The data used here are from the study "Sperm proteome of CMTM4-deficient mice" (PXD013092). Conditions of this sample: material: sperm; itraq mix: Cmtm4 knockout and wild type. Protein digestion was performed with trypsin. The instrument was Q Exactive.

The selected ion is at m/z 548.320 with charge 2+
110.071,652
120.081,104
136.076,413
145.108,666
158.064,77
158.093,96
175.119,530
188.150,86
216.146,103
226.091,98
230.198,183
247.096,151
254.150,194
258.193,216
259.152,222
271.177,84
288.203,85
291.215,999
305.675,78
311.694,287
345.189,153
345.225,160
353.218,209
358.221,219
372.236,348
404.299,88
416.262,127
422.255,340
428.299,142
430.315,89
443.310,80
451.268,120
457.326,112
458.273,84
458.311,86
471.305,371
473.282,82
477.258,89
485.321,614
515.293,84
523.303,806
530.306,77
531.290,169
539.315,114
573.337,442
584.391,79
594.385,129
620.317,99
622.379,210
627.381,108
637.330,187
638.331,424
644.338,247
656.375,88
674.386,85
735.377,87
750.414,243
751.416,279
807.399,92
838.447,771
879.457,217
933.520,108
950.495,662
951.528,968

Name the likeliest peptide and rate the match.
[+144.1021]-LSLDTMK[+144.1021] - 99%

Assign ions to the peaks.
tag ion = 145.108 | a1 = 230.198 | b1 = 258.193 | y1 = 291.215 | b2 = 345.225 | y2 = 422.255 | a3 = 430.315 | b3 = 458.311 | y3 = 523.303 | precursor-H2O^2+ = 539.315 | b4 = 573.337 | y4-H2O = 620.317 | y4 = 638.331 | b5-H2O = 656.375 | b5 = 674.386 | y5 = 751.416 | y6 = 838.447

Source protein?
Dynein axonemal heavy chain 8 (Dnah8, Q91XQ0), residues 1099 to 1105.

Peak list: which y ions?
y1, y2, y3, y4, y5 and y6.

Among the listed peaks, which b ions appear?
b1, b2, b3, b4 and b5.

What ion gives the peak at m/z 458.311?
Peak at m/z 458.311, assigned b3: the first 3 residues (LSL), charge 1+.